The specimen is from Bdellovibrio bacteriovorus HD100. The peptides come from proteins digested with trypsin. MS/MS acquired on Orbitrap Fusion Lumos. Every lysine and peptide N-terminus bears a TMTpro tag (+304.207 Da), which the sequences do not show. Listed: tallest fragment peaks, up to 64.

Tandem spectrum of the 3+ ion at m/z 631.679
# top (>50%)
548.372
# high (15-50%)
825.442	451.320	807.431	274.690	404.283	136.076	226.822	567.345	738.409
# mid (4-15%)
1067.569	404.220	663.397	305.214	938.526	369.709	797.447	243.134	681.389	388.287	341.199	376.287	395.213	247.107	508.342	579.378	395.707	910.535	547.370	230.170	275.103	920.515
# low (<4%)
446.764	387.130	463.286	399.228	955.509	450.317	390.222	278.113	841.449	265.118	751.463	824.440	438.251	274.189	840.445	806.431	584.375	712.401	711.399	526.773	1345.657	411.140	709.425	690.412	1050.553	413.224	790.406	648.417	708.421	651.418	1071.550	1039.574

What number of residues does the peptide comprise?
Residue count: 11.

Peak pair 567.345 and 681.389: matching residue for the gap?
Delta = 114.044; match: asparagine (N) (residue mass 114.043).

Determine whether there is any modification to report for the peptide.
None.

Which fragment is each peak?
  136.08 Y immonium
  243.13 internal-LE
  274.69 y2++
  278.11 internal-YN
  305.21 cleaved tag
  376.29 a1
  404.28 b1
  451.32 y1
  548.37 y2
  567.35 b2
  663.40 y3
  681.39 b3
  738.41 b4
  797.45 a5
  807.43 b5-H2O
  825.44 b5
  910.54 a6
  920.52 b6-H2O
  938.53 b6
  955.51 y5
  1039.57 a7
  1067.57 b7
  1345.66 b9

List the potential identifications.
VYNGSLEYDPK [near certain, 99%]
Likely co-fragmented peptide: GTTFEATGLEAGK [z=3] - b2 463.29, y2 508.34, y3 579.38, y4 708.42, b4 711.40, b5 840.45